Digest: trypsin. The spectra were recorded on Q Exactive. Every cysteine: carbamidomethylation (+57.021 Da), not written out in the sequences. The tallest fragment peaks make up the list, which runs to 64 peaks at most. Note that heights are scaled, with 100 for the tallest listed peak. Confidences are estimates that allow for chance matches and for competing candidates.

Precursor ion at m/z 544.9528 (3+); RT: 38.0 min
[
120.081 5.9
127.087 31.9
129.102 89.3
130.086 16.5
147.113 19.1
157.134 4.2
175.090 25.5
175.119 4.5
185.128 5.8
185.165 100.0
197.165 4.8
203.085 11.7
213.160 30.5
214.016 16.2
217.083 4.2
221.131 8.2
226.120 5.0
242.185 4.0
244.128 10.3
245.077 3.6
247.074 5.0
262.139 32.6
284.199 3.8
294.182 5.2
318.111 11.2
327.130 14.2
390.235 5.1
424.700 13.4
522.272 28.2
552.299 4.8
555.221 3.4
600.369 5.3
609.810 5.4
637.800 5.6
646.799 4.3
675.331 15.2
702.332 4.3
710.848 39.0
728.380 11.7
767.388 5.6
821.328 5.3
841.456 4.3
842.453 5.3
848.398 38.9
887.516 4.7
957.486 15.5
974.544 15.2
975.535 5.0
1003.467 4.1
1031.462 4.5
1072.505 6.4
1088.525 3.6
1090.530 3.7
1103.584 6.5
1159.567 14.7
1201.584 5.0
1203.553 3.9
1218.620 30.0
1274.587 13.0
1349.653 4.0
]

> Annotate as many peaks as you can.
129.102 is y1-H2O+, 130.086 is y1-NH3+, 147.113 is y1+, 157.134 is int. LA-CO, 175.090 is int. AM-CO, 185.128 is int. LA, 185.165 is a2+, 203.085 is int. AM, 213.160 is b2+, 217.083 is int. ES, 242.185 is int. IK, 244.128 is y2-H2O+, 245.077 is int. DE, 247.074 is int. MD, 262.139 is y2+, 284.199 is b3+, 318.111 is int. AMD, 390.235 is y3+, 552.299 is y9++, 600.369 is y5+, 609.810 is y10++, 675.331 is y11++, 702.332 is y12-NH3++, 710.848 is y12++, 767.388 is y13++, 887.516 is y7+, 974.544 is y8+, 1103.584 is y9+, 1201.584 is y10-NH3+, 1218.620 is y10+, 1349.653 is y11+

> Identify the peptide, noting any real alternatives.
VLAMDESMRPIKDK 99%

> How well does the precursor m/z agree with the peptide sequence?
The theoretical m/z is 544.9531, which gives an error of -0.6 ppm.

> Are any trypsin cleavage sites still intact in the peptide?
1 in total, after K12.

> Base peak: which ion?
The signal at m/z 185.165 corresponds to a2+, namely the first 2 residues (VL), charge 1+, minus CO.